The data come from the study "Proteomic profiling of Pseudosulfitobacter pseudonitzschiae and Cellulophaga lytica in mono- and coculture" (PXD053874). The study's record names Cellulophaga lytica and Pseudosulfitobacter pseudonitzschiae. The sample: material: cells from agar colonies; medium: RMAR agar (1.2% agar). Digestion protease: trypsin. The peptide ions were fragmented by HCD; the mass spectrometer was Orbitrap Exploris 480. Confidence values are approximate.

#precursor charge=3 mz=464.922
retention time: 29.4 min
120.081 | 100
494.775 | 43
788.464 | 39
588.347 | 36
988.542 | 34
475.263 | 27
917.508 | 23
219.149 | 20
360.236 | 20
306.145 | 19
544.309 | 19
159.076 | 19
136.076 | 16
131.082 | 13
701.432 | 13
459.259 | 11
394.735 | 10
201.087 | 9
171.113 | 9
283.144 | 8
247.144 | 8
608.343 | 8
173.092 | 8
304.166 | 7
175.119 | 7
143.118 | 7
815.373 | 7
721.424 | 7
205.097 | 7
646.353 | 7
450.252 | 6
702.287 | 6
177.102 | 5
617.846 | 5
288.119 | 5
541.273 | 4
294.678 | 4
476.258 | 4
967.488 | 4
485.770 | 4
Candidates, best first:
1) TGFVAESLLDGKR: 0.99
Calculated mass: 1391.7409 Da | Backbone bonds with an ion: 11 of 12 | Species: Cellulophaga lytica
Interpreted peaks: [(120.081, "Imm-F"), (131.082, "a2"), (143.118, "internal-VA-CO"), (159.076, "b2"), (171.113, "internal-VA"), (173.092, "internal-AE-CO"), (175.119, "y1"), (177.102, "internal-GF-CO"), (201.087, "internal-AE"), (205.097, "internal-GF"), (219.149, "internal-FV-CO"), (247.144, "internal-FV"), (288.119, "internal-AES"), (294.678, "y5++"), (304.166, "internal-GFV"), (306.145, "b3"), (360.236, "y3"), (394.735, "y7++"), (450.252, "y8-H2O++"), (459.259, "y8++"), (475.263, "y4"), (485.770, "y9-H2O++"), (494.775, "y9++"), (544.309, "y10++"), (588.347, "y5"), (617.846, "y11++"), (646.353, "y12++"), (701.432, "y6"), (788.464, "y7"), (917.508, "y8"), (988.542, "y9")]